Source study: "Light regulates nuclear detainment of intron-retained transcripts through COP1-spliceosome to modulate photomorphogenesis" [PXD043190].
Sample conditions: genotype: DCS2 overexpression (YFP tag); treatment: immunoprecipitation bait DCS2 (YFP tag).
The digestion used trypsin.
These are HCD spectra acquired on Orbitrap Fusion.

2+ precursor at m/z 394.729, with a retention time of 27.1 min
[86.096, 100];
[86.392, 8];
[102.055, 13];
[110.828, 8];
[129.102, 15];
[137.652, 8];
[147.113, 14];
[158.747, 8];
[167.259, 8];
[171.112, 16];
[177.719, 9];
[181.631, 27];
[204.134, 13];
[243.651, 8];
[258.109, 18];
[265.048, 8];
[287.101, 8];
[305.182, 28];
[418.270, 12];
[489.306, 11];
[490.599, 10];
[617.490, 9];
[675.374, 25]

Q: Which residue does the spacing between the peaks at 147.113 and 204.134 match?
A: The difference is 57.021, which corresponds to glycine (G), residue mass 57.021.

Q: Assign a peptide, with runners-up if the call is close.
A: LGEALTGK
P(correct): 99%
Other contenders: none

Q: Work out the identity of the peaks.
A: 147.113 (y1) | 204.134 (y2) | 305.182 (y3) | 418.270 (y4) | 489.306 (y5) | 675.374 (y7) | 171.112 (b2) | 129.102 (y1-H2O) | 258.109 (int(GEA)) | 86.096 (immonium L/I) | 102.055 (immonium E)

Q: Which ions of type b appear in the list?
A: b2.

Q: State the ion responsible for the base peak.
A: The ion immonium L/I accounts for m/z 86.096: the immonium ion of leucine or isoleucine.

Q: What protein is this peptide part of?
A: Photosystem II 22 kDa protein, chloroplastic (PSBS, Q9XF91), residues 106 to 113; it is shared, with other genes numbering 2.